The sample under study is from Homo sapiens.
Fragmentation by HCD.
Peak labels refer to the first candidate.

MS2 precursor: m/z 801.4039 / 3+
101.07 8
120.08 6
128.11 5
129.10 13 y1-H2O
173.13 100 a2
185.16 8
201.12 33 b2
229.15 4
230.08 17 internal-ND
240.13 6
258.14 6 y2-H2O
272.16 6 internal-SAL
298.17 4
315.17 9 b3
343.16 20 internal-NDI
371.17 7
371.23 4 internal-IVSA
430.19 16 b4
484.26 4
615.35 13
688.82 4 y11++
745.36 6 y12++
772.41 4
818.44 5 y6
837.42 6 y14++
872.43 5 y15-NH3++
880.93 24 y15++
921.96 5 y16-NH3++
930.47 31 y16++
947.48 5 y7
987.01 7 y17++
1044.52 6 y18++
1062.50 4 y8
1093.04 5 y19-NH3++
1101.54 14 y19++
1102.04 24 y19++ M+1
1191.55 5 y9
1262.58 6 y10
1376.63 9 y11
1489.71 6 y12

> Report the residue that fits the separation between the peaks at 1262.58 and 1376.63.
The residue mass of asparagine (N) is 114.04, which matches the gap of 114.05.

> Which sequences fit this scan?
{"TVNDIVSALLNAEDEKREEEK": "99%"}

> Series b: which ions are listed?
b2, b3 and b4.

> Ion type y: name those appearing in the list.
y6, y7, y8, y9, y10, y11, y12, y14, y15, y16, y17, y18 and y19.

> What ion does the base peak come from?
It is a2 at m/z 173.13: the first 2 residues (TV), charge 1+, minus CO.